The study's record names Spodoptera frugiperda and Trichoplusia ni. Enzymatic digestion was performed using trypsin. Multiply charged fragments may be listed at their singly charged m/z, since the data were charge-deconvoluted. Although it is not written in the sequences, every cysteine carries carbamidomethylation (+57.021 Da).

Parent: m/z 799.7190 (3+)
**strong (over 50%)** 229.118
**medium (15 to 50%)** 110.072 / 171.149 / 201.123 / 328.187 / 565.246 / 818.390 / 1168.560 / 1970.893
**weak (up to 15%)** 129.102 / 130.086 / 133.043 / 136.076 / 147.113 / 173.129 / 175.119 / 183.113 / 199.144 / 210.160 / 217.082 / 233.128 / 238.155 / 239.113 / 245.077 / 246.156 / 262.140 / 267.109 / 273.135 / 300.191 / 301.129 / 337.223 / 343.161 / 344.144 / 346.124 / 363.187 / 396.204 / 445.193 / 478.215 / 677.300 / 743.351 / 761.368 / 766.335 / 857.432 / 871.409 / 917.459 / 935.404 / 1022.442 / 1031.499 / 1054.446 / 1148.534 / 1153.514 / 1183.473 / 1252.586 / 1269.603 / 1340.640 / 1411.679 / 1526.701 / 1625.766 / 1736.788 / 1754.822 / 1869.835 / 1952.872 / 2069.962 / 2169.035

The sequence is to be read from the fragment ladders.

The precursor, m/z 799.7190 with charge state 3+, has neutral mass 2396.135 Da.

We read the y series from the C-terminus, starting from water plus a proton (19.018):
y1 147.113: +128.095 = K
y2 262.140: +115.027 = D
y3 363.187: +101.047 = T
y4 478.215: +115.028 = D
y5 565.246: +87.031 = S
y7 761.368: +196.122 = tentatively P + V, order unknown
y8 818.390: +57.022 = G
y9 917.459: +99.069 = V
y10 1031.499: +114.040 = N
y11 1168.560: +137.061 = H
y12 1269.603: +101.043 = T
y13 1340.640: +71.037 = A
y14 1411.679: +71.039 = A
y15 1526.701: +115.022 = D
y16 1625.766: +99.065 = V
y17 1754.822: +129.056 = E
y18 1869.835: +115.013 = D
y19 1970.893: +101.058 = T
y20 2069.962: +99.069 = V
y21 2169.035: +99.073 = V
Step from the final y ion to the whole peptide (MH+): 228.11 = tentatively D + L/I, or E + V, or M + P, order unknown

Series: b; read from: N-terminus; start: a proton (1.007):
b2 229.118: +228.111 = tentatively D + L/I, or E + V, or M + P, order unknown
b3 328.187: +99.069 = V

These singly charged ions give only part of the sequence: (228.111 Da)VVTDEVDAATHNVG(196.122 Da)SDTDK.

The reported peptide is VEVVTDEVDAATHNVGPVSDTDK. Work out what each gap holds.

VE weighs 228.111, for the gap of 228.111.
PV weighs 196.121, for the gap of 196.122.
Whole peptide: calculated 2396.134 Da, measured 2396.135.

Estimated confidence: 0.99
Annotated peaks:
110.07  Imm-H
129.10  y1-H2O
130.09  y1-NH3
147.11  y1
171.15  int VV-CO
199.14  int VV
201.12  a2
217.08  int TD
229.12  b2
239.11  int TH
245.08  int DE
262.14  y2
300.19  a3
328.19  b3
344.14  int DEV
346.12  int TDE
363.19  y3
445.19  int VTDE
478.22  y4
565.25  y5
743.35  y7-H2O
761.37  y7
818.39  y8
917.46  y9
1031.50  y10
1168.56  y11
1252.59  y12-NH3
1269.60  y12
1340.64  y13
1411.68  y14
1526.70  y15
1625.77  y16
1754.82  y17
1869.84  y18
1952.87  y19-H2O
1970.89  y19
2069.96  y20
2169.04  y21